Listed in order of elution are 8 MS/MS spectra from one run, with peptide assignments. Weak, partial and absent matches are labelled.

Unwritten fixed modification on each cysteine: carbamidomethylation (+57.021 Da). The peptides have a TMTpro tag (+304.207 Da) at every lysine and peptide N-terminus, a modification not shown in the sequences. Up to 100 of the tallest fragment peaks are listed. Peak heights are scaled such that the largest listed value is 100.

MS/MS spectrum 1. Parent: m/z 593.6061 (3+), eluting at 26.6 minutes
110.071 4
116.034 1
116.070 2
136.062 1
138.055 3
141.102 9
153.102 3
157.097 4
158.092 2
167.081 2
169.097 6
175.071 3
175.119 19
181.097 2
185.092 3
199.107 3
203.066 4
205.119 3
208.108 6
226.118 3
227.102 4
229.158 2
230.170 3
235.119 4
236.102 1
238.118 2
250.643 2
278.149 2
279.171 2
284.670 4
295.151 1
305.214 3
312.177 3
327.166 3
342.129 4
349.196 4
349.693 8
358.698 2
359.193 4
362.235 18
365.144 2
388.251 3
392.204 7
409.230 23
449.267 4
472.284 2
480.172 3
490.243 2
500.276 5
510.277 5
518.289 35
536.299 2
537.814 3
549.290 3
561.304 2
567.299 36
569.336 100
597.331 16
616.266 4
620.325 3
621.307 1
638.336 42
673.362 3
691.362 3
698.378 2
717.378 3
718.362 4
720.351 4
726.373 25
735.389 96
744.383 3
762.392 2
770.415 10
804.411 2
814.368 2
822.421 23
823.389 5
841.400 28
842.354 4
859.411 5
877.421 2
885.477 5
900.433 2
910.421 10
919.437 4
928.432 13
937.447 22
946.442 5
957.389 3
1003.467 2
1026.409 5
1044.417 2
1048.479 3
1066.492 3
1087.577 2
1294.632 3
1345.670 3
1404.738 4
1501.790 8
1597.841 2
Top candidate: GSS[Phospho]PEDSPAGTPHR, probability 99%
Explained peaks: 175.12 (y1); 312.18 (y2); 409.23 (y3); 205.12 (y3^2); 510.28 (y4); 567.30 (y5); 638.34 (y6); 735.39 (y7); 822.42 (y8); 937.45 (y9); 1066.49 (y10); 362.24 (b1); 449.27 (b2); 616.27 (b3); 842.35 (b5); 957.39 (b6); 1044.42 (b7); 158.09 (y1-17); 295.15 (y2-17); 392.20 (y3-17); 549.29 (y5-18); 620.33 (y6-18); 621.31 (y6-17); 717.38 (y7-18); 718.36 (y7-17); 359.19 (y7-18^2); 804.41 (y8-18); 919.44 (y9-18); 1048.48 (y10-18); 518.29 (b3-98); 744.38 (b5-98); 859.41 (b6-98); 946.44 (b7-98); 1026.41 (b7-18); 814.37 (a5); 141.10 (int PA-28); 157.10 (int SP-28); 167.08 (int SP-18); 169.10 (int PA); 175.07 (int DS-28); 181.10 (int TP-18); 185.09 (int SP); 199.11 (int TP); 203.07 (int DS); 226.12 (int PAG); 227.10 (int PE); 235.12 (int PH); 327.17 (int PAGT); 342.13 (int PED); 110.07 (immonium H); 305.21 (tag ion)

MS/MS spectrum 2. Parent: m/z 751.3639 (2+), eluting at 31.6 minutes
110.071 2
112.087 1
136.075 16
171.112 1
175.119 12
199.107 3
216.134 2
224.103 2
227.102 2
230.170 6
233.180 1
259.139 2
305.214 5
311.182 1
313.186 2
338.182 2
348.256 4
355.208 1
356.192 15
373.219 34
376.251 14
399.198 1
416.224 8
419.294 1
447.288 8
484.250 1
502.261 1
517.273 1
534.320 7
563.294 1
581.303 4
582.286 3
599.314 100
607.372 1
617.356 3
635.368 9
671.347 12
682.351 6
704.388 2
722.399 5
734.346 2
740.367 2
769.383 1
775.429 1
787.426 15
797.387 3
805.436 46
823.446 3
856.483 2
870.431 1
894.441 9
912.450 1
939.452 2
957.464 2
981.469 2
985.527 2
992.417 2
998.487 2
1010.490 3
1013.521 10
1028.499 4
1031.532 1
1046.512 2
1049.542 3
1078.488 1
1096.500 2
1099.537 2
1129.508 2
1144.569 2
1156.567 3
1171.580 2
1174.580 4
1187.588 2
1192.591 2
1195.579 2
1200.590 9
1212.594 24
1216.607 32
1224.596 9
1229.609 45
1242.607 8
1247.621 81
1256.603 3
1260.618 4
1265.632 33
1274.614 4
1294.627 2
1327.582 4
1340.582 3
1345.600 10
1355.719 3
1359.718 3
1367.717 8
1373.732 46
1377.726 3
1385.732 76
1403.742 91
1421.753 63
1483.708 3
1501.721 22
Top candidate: AASTST[Phospho]PEPTR, probability 99%
Explained peaks: 175.12 (y1); 373.22 (y3); 502.26 (y4); 599.31 (y5); 376.25 (b1); 447.29 (b2); 534.32 (b3); 635.37 (b4); 722.40 (b5); 1129.51 (b8); 259.14 (y2-17); 355.21 (y3-18); 356.19 (y3-17); 484.25 (y4-18); 581.30 (y5-18); 582.29 (y5-17); 682.35 (y6-98); 769.38 (y7-98); 870.43 (y8-98); 957.46 (y9-98); 1028.50 (y10-98); 617.36 (b4-18); 704.39 (b5-18); 805.44 (b6-98); 1031.53 (b8-98); 348.26 (a1); 419.29 (a2); 607.37 (a4); 1501.72 (precursor); 112.09 (immonium R-17); 305.21 (tag ion)

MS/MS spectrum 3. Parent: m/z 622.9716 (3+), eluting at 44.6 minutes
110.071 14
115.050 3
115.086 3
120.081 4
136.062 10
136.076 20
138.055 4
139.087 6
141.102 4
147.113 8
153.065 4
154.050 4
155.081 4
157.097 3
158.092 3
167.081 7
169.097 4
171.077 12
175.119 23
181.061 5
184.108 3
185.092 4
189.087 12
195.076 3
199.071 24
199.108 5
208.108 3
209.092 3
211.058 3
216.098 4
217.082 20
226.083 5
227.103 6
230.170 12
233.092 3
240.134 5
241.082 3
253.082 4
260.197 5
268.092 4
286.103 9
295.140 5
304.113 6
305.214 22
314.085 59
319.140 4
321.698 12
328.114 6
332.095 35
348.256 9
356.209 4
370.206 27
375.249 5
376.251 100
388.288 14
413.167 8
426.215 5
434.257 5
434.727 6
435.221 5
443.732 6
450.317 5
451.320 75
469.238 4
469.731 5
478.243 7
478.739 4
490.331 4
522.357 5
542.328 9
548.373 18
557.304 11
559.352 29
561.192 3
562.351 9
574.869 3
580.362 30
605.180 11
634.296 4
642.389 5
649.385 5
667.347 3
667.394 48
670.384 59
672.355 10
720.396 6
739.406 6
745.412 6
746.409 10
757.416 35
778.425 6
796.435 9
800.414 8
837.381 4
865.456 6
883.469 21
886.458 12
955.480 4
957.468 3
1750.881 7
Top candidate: APS[Phospho]QSESESEK, probability 95%; APSQS[Phospho]ESESEK, probability 5%
Too few site-determining ions to place the modification firmly.
Explained peaks for the first candidate: 451.32 (y1); 580.36 (y2); 667.39 (y3); 796.44 (y4); 883.47 (y5); 376.25 (b1); 562.35 (y2-18); 649.39 (y3-18); 778.43 (y4-18); 865.46 (y5-18); 542.33 (b3-98); 670.38 (b4-98); 757.42 (b5-98); 837.38 (b5-18); 886.46 (b6-98); 348.26 (a1); 286.10 (int SES-18); 304.11 (int SES); 305.21 (tag ion)

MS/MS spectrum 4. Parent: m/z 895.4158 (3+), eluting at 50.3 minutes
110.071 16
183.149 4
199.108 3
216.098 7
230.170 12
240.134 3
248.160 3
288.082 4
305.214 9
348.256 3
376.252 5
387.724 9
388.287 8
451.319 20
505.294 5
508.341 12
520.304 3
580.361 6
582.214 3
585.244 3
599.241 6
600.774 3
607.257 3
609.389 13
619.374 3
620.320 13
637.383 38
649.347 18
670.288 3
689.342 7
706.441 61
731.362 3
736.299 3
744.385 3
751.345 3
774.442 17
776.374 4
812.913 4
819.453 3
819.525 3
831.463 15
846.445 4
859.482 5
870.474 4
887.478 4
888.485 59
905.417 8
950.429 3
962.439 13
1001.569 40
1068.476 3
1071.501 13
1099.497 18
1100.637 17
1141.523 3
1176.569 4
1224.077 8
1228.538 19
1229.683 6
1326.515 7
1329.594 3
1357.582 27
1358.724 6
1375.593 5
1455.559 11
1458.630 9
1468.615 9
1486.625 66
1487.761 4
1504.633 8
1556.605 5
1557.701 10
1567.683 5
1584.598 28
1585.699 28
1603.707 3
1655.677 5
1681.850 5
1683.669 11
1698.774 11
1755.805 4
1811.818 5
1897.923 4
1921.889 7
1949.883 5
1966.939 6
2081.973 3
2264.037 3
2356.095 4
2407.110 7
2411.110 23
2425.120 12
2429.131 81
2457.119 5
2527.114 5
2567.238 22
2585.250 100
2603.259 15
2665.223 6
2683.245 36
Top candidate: AEDS[Phospho]SEGHEEEVLGGHGEK, probability 80%; AEDSS[Phospho]EGHEEEVLGGHGEK, probability 15%
Too few site-determining ions to place the modification firmly.
Explained peaks for the first candidate: 451.32 (y1); 580.36 (y2); 637.38 (y3); 774.44 (y4); 387.72 (y4^2); 831.46 (y5); 888.49 (y6); 1001.57 (y7); 1100.64 (y8); 1229.68 (y9); 1358.72 (y10); 1487.76 (y11); 744.39 (y11^2); 812.91 (y12^2); 1681.85 (y13); 1897.92 (y15); 376.25 (b1); 505.29 (b2); 620.32 (b3); 599.24 (b8^2); 1326.52 (b9); 1455.56 (b10); 1584.60 (b11); 1683.67 (b12); 619.37 (y3-18); 870.47 (y6-18); 1966.94 (y16-98); 2081.97 (y17-98); 689.34 (b4-98); 776.37 (b5-98); 905.42 (b6-98); 962.44 (b7-98); 1099.50 (b8-98); 1228.54 (b9-98); 1357.58 (b10-98); 1486.63 (b11-98); 1585.70 (b12-98); 1698.77 (b13-98); 1755.81 (b14-98); 1949.88 (b16-98); 1068.48 (b18-98^2); 348.26 (a1); 1556.61 (a11); 1655.68 (a12); 110.07 (immonium H); 305.21 (tag ion)

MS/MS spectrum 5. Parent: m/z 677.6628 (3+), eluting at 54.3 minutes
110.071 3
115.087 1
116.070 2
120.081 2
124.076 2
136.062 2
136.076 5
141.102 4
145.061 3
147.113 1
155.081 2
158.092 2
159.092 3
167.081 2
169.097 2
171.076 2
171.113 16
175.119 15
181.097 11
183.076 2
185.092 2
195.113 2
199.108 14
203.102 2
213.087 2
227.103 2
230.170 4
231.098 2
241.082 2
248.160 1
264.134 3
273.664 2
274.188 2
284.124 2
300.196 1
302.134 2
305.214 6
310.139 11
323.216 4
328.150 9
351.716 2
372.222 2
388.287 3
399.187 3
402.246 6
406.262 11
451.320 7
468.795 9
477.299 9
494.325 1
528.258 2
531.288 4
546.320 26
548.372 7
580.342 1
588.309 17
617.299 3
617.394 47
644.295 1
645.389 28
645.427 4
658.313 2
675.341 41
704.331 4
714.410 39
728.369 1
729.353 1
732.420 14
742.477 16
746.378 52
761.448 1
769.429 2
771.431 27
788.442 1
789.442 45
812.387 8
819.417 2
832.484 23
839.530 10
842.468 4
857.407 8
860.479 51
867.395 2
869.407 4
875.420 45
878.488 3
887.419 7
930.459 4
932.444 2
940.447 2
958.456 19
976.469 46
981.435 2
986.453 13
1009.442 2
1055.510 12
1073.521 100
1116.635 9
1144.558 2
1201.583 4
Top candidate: TAS[Phospho]VSGAPTEASGEQVR, probability 99%
Explained peaks: 175.12 (y1); 274.19 (y2); 402.25 (y3); 531.29 (y4); 588.31 (y5); 675.34 (y6); 746.38 (y7); 875.42 (y8); 976.47 (y9); 1073.52 (y10); 1144.56 (y11); 1201.58 (y12); 406.26 (b1); 477.30 (b2); 644.30 (b3); 887.42 (b6); 958.46 (b7); 1055.51 (b8); 158.09 (y1-17); 658.31 (y6-17); 728.37 (y7-18); 729.35 (y7-17); 857.41 (y8-18); 528.26 (y10-18^2); 546.32 (b3-98); 645.39 (b4-98); 732.42 (b5-98); 812.39 (b5-18); 789.44 (b6-98); 869.41 (b6-18); 860.48 (b7-98); 940.45 (b7-18); 930.46 (a7); 141.10 (int AP-28); 145.06 (int SG); 169.10 (int AP); 171.11 (int PT-28); 181.10 (int PT-18); 199.11 (int PT); 203.10 (int TE-28); 213.09 (int TE-18); 231.10 (int TE); 284.12 (int TEA-18); 302.13 (int TEA); 310.14 (int PTE-18); 328.15 (int PTE); 399.19 (int APTE); 305.21 (tag ion)

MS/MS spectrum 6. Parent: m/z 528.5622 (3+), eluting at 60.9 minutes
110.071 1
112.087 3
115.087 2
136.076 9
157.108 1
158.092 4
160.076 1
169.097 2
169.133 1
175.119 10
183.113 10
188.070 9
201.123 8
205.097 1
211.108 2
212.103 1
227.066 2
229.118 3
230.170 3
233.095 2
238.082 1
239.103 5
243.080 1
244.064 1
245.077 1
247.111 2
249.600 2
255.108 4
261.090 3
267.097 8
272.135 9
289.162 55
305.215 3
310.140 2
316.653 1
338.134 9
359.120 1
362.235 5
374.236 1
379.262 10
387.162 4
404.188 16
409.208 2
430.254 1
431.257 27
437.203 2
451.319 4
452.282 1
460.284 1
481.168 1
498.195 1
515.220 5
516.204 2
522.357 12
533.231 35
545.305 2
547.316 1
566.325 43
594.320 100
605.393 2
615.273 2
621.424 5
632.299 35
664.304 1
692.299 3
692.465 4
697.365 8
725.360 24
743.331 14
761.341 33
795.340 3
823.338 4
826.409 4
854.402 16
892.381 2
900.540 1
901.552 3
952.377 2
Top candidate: GS[Phospho]YMEVEDNR, probability 99%
Explained peaks: 175.12 (y1); 289.16 (y2); 404.19 (y3); 533.23 (y4); 632.30 (y5); 316.65 (y5^2); 761.34 (y6); 892.38 (y7); 362.24 (b1); 692.30 (b3); 823.34 (b4); 952.38 (b5); 157.11 (y1-18); 158.09 (y1-17); 272.14 (y2-17); 387.16 (y3-17); 515.22 (y4-18); 516.20 (y4-17); 615.27 (y5-17); 743.33 (y6-18); 431.26 (b2-98); 594.32 (b3-98); 725.36 (b4-98); 854.40 (b5-98); 664.30 (a3); 795.34 (a4); 201.12 (int EV-28); 211.11 (int EV-18); 227.07 (int ED-18); 229.12 (int EV); 233.10 (int ME-28); 243.08 (int ME-18); 245.08 (int ED); 261.09 (int ME); 359.12 (int EDN); 112.09 (immonium R-17); 136.08 (immonium Y); 305.22 (tag ion)

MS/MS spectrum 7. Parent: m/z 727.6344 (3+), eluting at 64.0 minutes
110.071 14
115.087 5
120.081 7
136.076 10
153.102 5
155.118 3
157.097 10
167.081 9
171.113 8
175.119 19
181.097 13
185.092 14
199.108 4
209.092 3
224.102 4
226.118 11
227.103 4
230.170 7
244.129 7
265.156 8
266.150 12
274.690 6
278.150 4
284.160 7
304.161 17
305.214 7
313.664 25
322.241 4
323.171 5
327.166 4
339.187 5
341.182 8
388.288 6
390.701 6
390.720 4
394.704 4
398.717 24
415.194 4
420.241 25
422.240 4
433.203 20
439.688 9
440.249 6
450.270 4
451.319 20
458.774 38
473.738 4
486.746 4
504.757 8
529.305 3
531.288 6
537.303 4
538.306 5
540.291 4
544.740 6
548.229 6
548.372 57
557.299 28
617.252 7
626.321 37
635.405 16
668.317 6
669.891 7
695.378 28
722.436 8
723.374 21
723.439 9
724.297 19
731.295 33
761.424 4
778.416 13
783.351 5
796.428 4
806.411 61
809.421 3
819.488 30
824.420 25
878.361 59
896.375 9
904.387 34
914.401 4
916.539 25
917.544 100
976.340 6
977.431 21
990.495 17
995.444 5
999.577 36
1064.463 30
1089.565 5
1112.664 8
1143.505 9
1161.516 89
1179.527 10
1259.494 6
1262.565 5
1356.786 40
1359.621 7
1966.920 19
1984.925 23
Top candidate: DHS[Phospho]PTPSVFNS[Phospho]DEER, probability 99%
Explained peaks: 175.12 (y1); 304.16 (y2); 433.20 (y3); 548.23 (y4); 976.34 (y7); 1259.49 (y10); 420.24 (b1); 557.30 (b2); 724.30 (b3); 415.19 (y3-18); 617.25 (y5-98); 731.30 (y6-98); 878.36 (y7-98); 439.69 (y7-98^2); 977.43 (y8-98); 1064.46 (y9-98); 1161.52 (y10-98); 1262.57 (y11-98); 1359.62 (y12-98); 626.32 (b3-98); 313.66 (b3-98^2); 723.37 (b4-98); 824.42 (b5-98); 904.39 (b5-18); 504.76 (b7-98^2); 544.74 (b7-18^2); 529.31 (a2); 266.15 (int PSV-18); 284.16 (int PSV); 110.07 (immonium H); 120.08 (immonium F); 305.21 (tag ion)

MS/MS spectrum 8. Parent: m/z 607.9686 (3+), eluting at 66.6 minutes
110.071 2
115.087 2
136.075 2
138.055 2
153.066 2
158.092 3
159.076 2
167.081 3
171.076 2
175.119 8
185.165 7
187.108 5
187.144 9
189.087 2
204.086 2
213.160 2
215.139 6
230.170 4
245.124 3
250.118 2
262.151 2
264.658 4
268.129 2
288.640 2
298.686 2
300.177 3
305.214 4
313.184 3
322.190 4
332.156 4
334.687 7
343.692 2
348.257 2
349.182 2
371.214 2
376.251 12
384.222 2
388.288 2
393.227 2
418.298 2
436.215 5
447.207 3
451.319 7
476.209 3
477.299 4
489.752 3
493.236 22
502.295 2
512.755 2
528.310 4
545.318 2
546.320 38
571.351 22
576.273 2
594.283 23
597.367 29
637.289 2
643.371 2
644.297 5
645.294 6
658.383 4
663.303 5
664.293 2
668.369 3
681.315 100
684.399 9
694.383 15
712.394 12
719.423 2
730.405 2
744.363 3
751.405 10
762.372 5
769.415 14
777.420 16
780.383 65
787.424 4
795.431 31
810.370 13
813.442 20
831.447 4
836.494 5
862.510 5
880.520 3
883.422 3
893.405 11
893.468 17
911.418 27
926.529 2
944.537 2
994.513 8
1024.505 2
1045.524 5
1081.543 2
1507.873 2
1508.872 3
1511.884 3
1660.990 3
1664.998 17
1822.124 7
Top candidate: ATS[Phospho]PSTLVSTGSSSR, probability 98%
Explained peaks: 175.12 (y1); 262.15 (y2); 349.18 (y3); 436.22 (y4); 493.24 (y5); 594.28 (y6); 681.32 (y7); 780.38 (y8); 893.47 (y9); 994.51 (y10); 1081.54 (y11); 376.25 (b1); 477.30 (b2); 644.30 (b3); 158.09 (y1-17); 245.12 (y2-17); 332.16 (y3-17); 476.21 (y5-17); 576.27 (y6-18); 288.64 (y6-18^2); 663.30 (y7-18); 664.29 (y7-17); 762.37 (y8-18); 546.32 (b3-98); 643.37 (b4-98); 730.41 (b5-98); 810.37 (b5-18); 831.45 (b6-98); 911.42 (b6-18); 944.54 (b7-98); 1024.51 (b7-18); 348.26 (a1); 159.08 (int TG); 171.08 (int ST-18); 185.17 (int LV-28); 187.11 (int VS); 187.14 (int TL-28); 189.09 (int ST); 213.16 (int LV); 215.14 (int TL); 305.21 (tag ion)

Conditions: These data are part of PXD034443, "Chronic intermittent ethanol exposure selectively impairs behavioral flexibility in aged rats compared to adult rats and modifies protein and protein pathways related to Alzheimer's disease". Biological source: Rattus norvegicus. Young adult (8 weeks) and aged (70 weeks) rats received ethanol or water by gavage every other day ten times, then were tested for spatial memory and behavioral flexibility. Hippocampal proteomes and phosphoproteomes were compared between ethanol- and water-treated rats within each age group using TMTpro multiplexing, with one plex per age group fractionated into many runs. Experimental condition: material: hippocampus; time: young adult (8 weeks old at start); extract: phosphopeptide enrichment; tmt mix: ethanol gavage and water gavage rats; fraction: 3. For digestion, trypsin was used. The instrument in this experiment was Q Exactive HF.